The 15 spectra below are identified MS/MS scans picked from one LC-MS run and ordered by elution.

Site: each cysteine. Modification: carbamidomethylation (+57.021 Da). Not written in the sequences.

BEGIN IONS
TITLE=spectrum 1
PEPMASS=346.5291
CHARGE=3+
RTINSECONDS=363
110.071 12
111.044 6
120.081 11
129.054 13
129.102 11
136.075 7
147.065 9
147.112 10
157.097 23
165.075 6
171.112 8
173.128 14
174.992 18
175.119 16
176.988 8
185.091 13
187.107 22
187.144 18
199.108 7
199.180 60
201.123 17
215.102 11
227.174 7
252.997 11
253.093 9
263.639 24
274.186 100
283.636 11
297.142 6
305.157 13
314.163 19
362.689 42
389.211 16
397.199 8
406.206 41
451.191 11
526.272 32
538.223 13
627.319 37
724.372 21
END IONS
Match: LISPTHDVR, very strong
PTMs: none
Formula: C45H76N14O14
Precursor mass error: -1.0 ppm
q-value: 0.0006
Species: Dictyostelium discoideum
Order not shown by the fragments: none
Interpreted peaks:
y1	175.119
y2	274.186
y3	389.211
y4	526.272
y4++	263.639
y5	627.319
y5++	314.163
y6	724.372
y6++	362.689
y7++	406.206
b2	227.174
y5-H2O++	305.157
y7-H2O++	397.199
a2	199.180
internal-SP-CO	157.097
internal-PT-CO	171.112
internal-IS-CO	173.128
internal-SP	185.091
internal-DV-CO	187.107
internal-PT	199.108
internal-IS	201.123
internal-DV	215.102
internal-HD	253.093
internal-PTHD	451.191
imm. H	110.071

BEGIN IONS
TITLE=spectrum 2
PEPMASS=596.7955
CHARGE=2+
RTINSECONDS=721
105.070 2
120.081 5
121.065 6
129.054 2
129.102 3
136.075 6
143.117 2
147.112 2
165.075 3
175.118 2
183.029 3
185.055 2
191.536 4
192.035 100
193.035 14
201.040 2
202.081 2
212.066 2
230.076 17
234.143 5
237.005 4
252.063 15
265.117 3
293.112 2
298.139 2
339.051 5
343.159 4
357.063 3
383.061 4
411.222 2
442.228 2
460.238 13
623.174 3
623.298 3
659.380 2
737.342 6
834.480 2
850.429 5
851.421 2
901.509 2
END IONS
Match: DNLLNYPESK, very strong
PTMs: none
Formula: C52H81N13O19
Precursor mass error: -0.6 ppm
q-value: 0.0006
Order not shown by the fragments: D1-N2, P7-E8
Interpreted peaks:
y1	147.112
y2	234.143
y4	460.238
y5	623.298
y6	737.342
y7	850.429
b2	230.076
b3	343.159
y1-H2O	129.102
y4-H2O	442.228
b2-H2O	212.066
a2	202.081
imm. Y	136.075

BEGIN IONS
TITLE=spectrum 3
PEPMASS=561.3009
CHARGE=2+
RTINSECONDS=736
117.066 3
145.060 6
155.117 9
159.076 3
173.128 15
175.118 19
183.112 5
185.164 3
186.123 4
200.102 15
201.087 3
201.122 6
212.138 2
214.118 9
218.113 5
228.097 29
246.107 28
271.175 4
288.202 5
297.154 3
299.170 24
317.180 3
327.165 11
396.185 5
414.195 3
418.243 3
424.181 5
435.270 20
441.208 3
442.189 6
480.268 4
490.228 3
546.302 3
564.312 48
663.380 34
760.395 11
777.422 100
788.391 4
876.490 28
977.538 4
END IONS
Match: SGTVNVEFIR, very strong
PTMs: none
Formula: C49H80N14O16
Precursor mass error: -0.4 ppm
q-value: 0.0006
Species: Dictyostelium discoideum
Order not shown by the fragments: S1-G2
Interpreted peaks:
y1	175.118
y2	288.202
y3	435.270
y4	564.312
y5	663.380
y6	777.422
y7	876.490
y8	977.538
b2	145.060
b3	246.107
y2-NH3	271.175
y3-NH3	418.243
y4-H2O	546.302
y6-NH3	760.395
y8-H2O++	480.268
b3-H2O	228.097
b4-H2O	327.165
b5-H2O	441.208
b5-NH3	442.189
a2	117.066
a3	218.113
internal-GT	159.076
internal-TV-CO	173.128
internal-TV-H2O	183.112
internal-VN-CO	186.123
internal-TV	201.122
internal-VN	214.118
internal-NVEF	490.228

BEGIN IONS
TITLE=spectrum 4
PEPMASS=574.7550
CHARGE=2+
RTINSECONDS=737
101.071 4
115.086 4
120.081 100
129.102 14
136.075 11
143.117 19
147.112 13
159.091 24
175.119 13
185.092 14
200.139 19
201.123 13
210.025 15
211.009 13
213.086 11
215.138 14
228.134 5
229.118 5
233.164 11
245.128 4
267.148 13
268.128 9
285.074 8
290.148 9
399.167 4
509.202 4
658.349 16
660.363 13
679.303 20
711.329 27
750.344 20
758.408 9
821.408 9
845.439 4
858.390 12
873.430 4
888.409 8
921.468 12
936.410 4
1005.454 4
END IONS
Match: DPWAGIDCSK, very strong
PTMs: only the fixed ones
Formula: C49H73N13O17S
Precursor mass error: -1.2 ppm
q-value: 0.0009
Species: Dictyostelium discoideum
Order not shown by the fragments: D1-P2, G5-I6, D7-S9
Interpreted peaks:
y1	147.112
y4	509.202
y6	679.303
y7	750.344
y8	936.410
b2	213.086
b3	399.167
y1-H2O	129.102
a2	185.092
imm. W	159.091

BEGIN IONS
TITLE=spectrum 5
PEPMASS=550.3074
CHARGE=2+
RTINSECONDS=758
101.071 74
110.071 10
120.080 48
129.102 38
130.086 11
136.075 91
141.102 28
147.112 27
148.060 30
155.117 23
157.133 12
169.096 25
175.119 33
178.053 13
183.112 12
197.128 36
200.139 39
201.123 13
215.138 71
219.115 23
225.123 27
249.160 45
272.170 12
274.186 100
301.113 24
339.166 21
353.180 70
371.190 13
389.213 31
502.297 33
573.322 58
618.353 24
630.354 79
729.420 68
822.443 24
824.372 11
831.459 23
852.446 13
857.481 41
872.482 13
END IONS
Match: ELQVQLDVR, very strong
PTMs: none
Formula: C47H82N14O16
Precursor mass error: -2.8 ppm
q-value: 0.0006
Species: Dictyostelium discoideum
Order not shown by the fragments: E1-L2
Interpreted peaks:
y1	175.119
y2	274.186
y3	389.213
y4	502.297
y5	630.354
y6	729.420
y7	857.481
b3	371.190
b2-H2O	225.123
b3-H2O	353.180
a2	215.138
imm. Q	101.071

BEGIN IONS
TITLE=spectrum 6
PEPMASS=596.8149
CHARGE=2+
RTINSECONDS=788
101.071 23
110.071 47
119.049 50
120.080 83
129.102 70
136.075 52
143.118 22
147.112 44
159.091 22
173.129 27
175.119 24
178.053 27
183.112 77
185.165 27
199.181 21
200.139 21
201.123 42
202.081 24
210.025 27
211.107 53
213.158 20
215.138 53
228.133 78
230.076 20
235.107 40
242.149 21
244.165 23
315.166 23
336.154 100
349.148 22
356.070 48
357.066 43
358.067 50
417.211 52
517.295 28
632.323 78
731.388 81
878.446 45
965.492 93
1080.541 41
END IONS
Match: INSFVDELQK, very strong
PTMs: none
Formula: C53H85N13O18
Precursor mass error: +1.4 ppm
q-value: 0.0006
Species: Dictyostelium discoideum
Order not shown by the fragments: I1-N2, E7-Q9
Interpreted peaks:
y1	147.112
y4	517.295
y5	632.323
y6	731.388
y7	878.446
y8	965.492
b2	228.133
b3	315.166
y1-H2O	129.102
b2-NH3	211.107
a2	200.139
internal-NSF	349.148
imm. Q	101.071
imm. F	120.080

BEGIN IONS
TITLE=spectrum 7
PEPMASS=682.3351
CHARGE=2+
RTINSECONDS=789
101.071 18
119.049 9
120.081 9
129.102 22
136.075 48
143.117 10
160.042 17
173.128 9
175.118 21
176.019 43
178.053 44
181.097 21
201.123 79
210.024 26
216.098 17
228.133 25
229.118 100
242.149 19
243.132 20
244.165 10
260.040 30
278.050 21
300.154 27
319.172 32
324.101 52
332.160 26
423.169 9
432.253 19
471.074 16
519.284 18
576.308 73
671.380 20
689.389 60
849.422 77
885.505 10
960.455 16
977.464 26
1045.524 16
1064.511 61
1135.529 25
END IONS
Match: DLASQCLGSIGSR, very strong
PTMs: only the fixed ones
Formula: C54H94N18O21S
Precursor mass error: -0.4 ppm
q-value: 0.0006
Species: Dictyostelium discoideum
Order not shown by the fragments: D1-L2, S4-Q5, G11-S12
Interpreted peaks:
y1	175.118
y3	319.172
y4	432.253
y5	519.284
y6	576.308
y7	689.389
y8	849.422
y10	1064.511
b2	229.118
b3	300.154
y7-H2O	671.380
y9-NH3	960.455
a2	201.123
internal-SQ	216.098
imm. Q	101.071

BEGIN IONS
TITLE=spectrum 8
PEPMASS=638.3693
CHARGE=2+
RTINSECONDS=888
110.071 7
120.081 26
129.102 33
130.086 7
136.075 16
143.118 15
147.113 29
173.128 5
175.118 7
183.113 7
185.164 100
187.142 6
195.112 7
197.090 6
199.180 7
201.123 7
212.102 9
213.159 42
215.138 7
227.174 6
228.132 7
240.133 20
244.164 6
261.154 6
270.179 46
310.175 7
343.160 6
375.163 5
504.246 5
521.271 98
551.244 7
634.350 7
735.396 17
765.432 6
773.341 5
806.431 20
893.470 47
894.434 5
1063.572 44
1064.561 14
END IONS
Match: IVGLSATLPNYK, very strong
PTMs: none
Formula: C59H98N14O17
Precursor mass error: +0.5 ppm
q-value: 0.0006
Species: Dictyostelium discoideum
Order not shown by the fragments: I1-V2, P9-N10
Interpreted peaks:
y1	147.113
y2	310.175
y4	521.271
y5	634.350
y6	735.396
y7	806.431
y8	893.470
y10	1063.572
b2	213.159
b3	270.179
y1-H2O	129.102
y1-NH3	130.086
y4-NH3	504.246
a2	185.164
internal-LS-CO	173.128
internal-LS-H2O	183.113
internal-TL-CO	187.142
internal-LS	201.123
internal-PN	212.102
internal-TL	215.138
internal-PNY	375.163
imm. Y	136.075

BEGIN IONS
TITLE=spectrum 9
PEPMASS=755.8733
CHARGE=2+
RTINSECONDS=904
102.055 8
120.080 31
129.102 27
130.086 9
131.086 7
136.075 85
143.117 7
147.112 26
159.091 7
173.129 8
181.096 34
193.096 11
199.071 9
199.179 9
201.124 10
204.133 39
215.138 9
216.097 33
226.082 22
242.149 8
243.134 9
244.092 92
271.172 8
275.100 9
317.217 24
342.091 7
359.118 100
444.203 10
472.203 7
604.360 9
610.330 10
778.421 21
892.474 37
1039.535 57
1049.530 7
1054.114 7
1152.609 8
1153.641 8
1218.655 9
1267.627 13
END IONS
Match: NEDIFNSSSSIIGK, very strong
PTMs: none
Formula: C64H103N17O25
Precursor mass error: +0.6 ppm
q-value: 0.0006
Species: Dictyostelium discoideum
Order not shown by the fragments: N1-E2, S9-I11
Interpreted peaks:
y1	147.112
y2	204.133
y3	317.217
y6	604.360
y8	778.421
y9	892.474
y10	1039.535
y11	1152.609
b2	244.092
b3	359.118
b4	472.203
y1-H2O	129.102
y1-NH3	130.086
b2-H2O	226.082
b3-NH3	342.091
a2	216.097
a4	444.203
internal-SI-CO	173.129
internal-SI	201.124
imm. E	102.055
imm. F	120.080

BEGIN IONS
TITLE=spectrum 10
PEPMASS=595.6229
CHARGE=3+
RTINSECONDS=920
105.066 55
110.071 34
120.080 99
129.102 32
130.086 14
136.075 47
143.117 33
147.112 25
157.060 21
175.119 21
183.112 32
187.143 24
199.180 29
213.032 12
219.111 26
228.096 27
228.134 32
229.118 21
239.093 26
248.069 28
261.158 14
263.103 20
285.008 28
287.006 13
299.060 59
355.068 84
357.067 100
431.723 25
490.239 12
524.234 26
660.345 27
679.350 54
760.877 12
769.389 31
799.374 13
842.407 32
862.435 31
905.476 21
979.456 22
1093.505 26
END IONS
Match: SCAFLINHYFGSNVR, very strong
PTMs: only the fixed ones
Formula: C80H117N23O22S
Precursor mass error: +0.3 ppm
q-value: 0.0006
Species: Dictyostelium discoideum
Order not shown by the fragments: S1-C2, A3-F4, F10-V14
Interpreted peaks:
y1	175.119
y6	679.350
y7	842.407
y8	979.456
y8++	490.239
y9	1093.505
y11++	660.345
y13++	769.389
b2	248.069
y13-NH3++	760.877
imm. H	110.071
imm. F	120.080
imm. Y	136.075

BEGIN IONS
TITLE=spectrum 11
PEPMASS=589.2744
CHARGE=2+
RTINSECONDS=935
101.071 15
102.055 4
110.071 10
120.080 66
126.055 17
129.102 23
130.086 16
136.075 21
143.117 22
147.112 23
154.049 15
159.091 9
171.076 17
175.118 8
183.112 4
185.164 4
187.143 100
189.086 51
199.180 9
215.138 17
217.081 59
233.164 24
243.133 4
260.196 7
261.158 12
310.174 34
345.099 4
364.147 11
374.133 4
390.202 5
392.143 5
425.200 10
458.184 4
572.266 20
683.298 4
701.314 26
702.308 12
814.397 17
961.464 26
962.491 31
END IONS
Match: SEFIEFDYK, very strong
PTMs: none
Formula: C56H76N10O18
Precursor mass error: +0.3 ppm
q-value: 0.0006
Order not shown by the fragments: S1-E2
Interpreted peaks:
y1	147.112
y2	310.174
y3	425.200
y4	572.266
y5	701.314
y6	814.397
y7	961.464
b2	217.081
b3	364.147
y1-H2O	129.102
y1-NH3	130.086
y5-H2O	683.298
a2	189.086
internal-IE-CO	215.138
internal-FI-CO	233.164
internal-IE	243.133
internal-FI	261.158
internal-EFD-H2O	374.133
internal-EFI	390.202
internal-EFD	392.143
imm. E	102.055
imm. F	120.080
imm. Y	136.075

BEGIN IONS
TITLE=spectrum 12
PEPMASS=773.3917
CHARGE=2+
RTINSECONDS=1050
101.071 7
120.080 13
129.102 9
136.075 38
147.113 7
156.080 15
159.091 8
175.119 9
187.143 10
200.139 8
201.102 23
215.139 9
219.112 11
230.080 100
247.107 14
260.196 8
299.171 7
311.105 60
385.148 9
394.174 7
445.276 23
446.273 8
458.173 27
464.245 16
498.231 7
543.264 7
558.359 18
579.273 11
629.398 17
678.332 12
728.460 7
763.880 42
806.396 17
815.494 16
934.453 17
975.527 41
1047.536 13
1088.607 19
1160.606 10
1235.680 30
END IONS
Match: YM[Oxidation]FICSVALGQIK, very strong
PTMs: oxidation on M2
Formula: C70H112N16O19S2
Precursor mass error: -2.8 ppm
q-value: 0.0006
Species: Dictyostelium discoideum
Order not shown by the fragments: Y1-M2, G10-Q11
Interpreted peaks:
y1	147.113
y2	260.196
y4	445.276
y5	558.359
y6	629.398
y7	728.460
y8	815.494
y9	975.527
y10	1088.607
y11	1235.680
b2	311.105
b3	458.173
y1-H2O	129.102
b2-CH4SO	247.107
b3-CH4SO	394.174
internal-LGQ	299.171
imm. Q	101.071
imm. F	120.080
imm. Y	136.075

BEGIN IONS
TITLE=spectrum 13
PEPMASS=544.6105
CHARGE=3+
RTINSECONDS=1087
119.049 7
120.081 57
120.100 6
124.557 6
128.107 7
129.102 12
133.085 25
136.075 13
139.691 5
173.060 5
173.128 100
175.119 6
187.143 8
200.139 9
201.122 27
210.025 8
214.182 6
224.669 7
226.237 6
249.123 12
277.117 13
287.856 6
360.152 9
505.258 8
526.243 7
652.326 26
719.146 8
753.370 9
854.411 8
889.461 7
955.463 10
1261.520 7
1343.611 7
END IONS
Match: SIFETVTTTFTQEK, strong
PTMs: none
Formula: C73H114N16O26
Precursor mass error: +0.4 ppm
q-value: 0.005
Species: Dictyostelium discoideum
Order not shown by the fragments: S1-I2, F3-V6, T11-K14
Interpreted peaks:
y4	505.258
y5	652.326
y6	753.370
y7	854.411
y8	955.463
b2	201.122
y1-H2O	129.102
a2	173.128
internal-TF	249.123
internal-FE	277.117
imm. F	120.081

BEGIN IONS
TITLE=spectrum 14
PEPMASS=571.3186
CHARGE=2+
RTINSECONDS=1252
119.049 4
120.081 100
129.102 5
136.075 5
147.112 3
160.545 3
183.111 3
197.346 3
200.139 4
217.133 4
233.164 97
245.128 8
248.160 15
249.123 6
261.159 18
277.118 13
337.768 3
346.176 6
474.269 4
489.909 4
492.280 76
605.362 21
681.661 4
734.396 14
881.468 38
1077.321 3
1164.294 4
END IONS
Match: FIFEIPFTK, very strong
PTMs: none
Formula: C59H84N10O13
Precursor mass error: +0.6 ppm
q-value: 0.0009
Species: Dictyostelium discoideum
Order not shown by the fragments: F1-I2, F3-E4, P6-F7
Interpreted peaks:
y1	147.112
y2	248.160
y4	492.280
y5	605.362
y7	881.468
b2	261.159
y1-H2O	129.102
y4-H2O	474.269
a2	233.164
internal-PF-CO	217.133
internal-PF	245.128
internal-FT	249.123
internal-FE	277.118
internal-PFT	346.176
imm. F	120.081

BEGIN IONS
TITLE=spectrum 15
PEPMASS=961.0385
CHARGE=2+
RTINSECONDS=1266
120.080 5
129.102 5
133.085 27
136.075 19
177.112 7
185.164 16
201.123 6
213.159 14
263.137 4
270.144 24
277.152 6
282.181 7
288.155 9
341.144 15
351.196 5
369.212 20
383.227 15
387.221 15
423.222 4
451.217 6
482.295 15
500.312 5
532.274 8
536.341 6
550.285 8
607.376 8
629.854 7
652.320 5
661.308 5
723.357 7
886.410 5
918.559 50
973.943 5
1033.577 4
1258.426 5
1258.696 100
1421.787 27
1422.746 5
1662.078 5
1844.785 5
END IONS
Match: VISSLYPQDPTLAYLLK, very strong
PTMs: none
Formula: C91H145N19O26
Precursor mass error: +0.8 ppm
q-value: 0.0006
Species: Dictyostelium discoideum
Order not shown by the fragments: V1-I2, P7-Q8, P10-L12, Y14-K17
Interpreted peaks:
y4	536.341
y5	607.376
y8	918.559
y9	1033.577
y11	1258.696
y11++	629.854
b2	213.159
b4	387.221
b5	500.312
y1-H2O	129.102
b3-H2O	282.181
b4-H2O	369.212
b5-H2O	482.295
a2	185.164
internal-IS	201.123
internal-ISS-H2O	270.144
internal-LY	277.152
internal-ISS	288.155
internal-PQD	341.144
internal-PTLA	383.227
internal-SSLY	451.217
imm. Y	136.075

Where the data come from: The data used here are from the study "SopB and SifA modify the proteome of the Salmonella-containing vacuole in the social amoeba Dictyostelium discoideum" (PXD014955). The study covers Dictyostelium discoideum and Salmonella enterica subsp. enterica serovar Typhimurium str. 14028S. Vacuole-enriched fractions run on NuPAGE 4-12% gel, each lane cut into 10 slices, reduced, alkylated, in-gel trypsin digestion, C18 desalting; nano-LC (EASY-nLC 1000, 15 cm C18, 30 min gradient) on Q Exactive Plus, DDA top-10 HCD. The proteins had been digested by trypsin. Fragmentation: HCD.